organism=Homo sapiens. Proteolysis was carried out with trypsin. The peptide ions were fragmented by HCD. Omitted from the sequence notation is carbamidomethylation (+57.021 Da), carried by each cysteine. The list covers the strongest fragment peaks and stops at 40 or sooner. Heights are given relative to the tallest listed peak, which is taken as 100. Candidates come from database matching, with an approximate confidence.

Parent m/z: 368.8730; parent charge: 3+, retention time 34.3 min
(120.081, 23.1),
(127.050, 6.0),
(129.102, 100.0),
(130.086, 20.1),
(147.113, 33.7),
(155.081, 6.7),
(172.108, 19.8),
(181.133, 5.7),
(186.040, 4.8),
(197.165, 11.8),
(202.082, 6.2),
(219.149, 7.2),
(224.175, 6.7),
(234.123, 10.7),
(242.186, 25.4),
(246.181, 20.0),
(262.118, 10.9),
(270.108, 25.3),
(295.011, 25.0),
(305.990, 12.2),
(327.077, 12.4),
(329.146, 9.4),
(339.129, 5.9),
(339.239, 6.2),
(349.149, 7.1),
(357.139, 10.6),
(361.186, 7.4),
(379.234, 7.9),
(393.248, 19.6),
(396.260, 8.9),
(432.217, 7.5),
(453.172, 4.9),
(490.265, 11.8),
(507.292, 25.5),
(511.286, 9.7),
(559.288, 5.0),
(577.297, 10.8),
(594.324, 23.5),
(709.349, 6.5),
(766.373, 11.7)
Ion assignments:
147.113: y1 +K
246.181: y2 +V
393.248: y3 +F
507.292: y4 +N
594.324: y5 +S
709.349: y6 +N[Deamidated]
766.373: y7 +G
432.217: y8(2+) +P
242.186: b2 +KI
339.239: b3 +P
396.260: b4 +G
511.286: b5 +N[Deamidated]
129.102: y1-H2O
130.086: y1-NH3
490.265: y4-NH3
577.297: y5-NH3
224.175: b2-H2O
379.234: b4-NH3
155.081: int(PG)
202.082: int(SN)
234.123: int(NF-CO)
262.118: int(NF)
270.108: int(PGN[Deamidated])
349.149: int(SNF)
357.139: int(PGN[Deamidated]S)
361.186: int(NFV)
120.081: F immonium
Matches:
1. KIPGN[Deamidated]SNFVK | 99%
Mods: deamidation on N5 | Formula: C50H81N13O15 | Mass error: -0.3 ppm | Taxon: Homo sapiens | Order taken from the database: K1-I2